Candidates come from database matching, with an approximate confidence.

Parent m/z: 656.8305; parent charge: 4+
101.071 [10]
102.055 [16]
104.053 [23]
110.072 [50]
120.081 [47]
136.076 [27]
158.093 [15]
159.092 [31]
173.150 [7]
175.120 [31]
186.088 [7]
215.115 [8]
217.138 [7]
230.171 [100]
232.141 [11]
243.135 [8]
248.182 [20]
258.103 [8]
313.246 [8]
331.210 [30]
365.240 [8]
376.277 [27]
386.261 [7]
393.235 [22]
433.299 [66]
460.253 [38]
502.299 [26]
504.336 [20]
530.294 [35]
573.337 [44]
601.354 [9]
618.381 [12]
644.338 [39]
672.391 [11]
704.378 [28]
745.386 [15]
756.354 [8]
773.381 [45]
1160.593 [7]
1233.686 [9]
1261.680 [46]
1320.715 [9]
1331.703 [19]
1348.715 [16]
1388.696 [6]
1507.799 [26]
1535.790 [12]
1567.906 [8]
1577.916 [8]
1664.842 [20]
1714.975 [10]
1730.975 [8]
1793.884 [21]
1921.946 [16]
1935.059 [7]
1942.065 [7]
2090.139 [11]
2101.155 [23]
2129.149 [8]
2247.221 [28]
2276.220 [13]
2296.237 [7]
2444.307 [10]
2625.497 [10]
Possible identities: {"[TMT6plex]-YHNEMK[TMT6plex]SWEEQMIEVGR": "high, 99%"}
PTMs: a TMT 6/10/11-plex tag on the N-terminus and a TMT 6/10/11-plex tag on K6
Molecular formula: C109[13C]8H180N28[15N]2O34S2
Calculated mass: 2623.2929 Da
Intensity explained: 58%
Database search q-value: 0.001
Measured neutral mass: 2623.293 Da
Order taken from the database: M5-K6, W8-Q11
Assignments: 230.171 -> whole tag; 110.072 -> Imm-H; 1261.680 -> b(6); 773.381 -> b(4); 573.337 -> y(5); 644.338 -> b(3); 460.253 -> y(4); 530.294 -> b(2); 175.120 -> y(1); 159.092 -> Imm-W; 331.210 -> y(3); 704.378 -> y(6); 136.076 -> Imm-Y; 502.299 -> a(2); 104.053 -> Imm-M; 393.235 -> b(1); 1348.715 -> b(7); 102.055 -> Imm-E; 158.093 -> y(1)-NH3; 745.386 -> a(4); 232.141 -> y(2); 101.071 -> Imm-Q; 1320.715 -> a(7); 1233.686 -> a(6); 215.115 -> y(2)-NH3; 756.354 -> b(4)-NH3; 243.135 -> int(IE); 365.240 -> a(1)

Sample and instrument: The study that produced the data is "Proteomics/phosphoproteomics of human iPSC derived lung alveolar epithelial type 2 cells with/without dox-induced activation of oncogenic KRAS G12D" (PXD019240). Organism(s): Homo sapiens. Sample details: strain: iPSC line with NKX2-1 GFP and SFTPC tdTomato reporters; material: iPSC-derived alveolar epithelial type 2 cells; genotype: doxycycline-inducible KRAS G12D in AAVS1; extract: whole proteome; tmt mix: doxycycline vs vehicle. Proteins were cut into peptides with trypsin. Acquired on Q Exactive HF-X. Note that fragments of known charge are reported as if singly charged.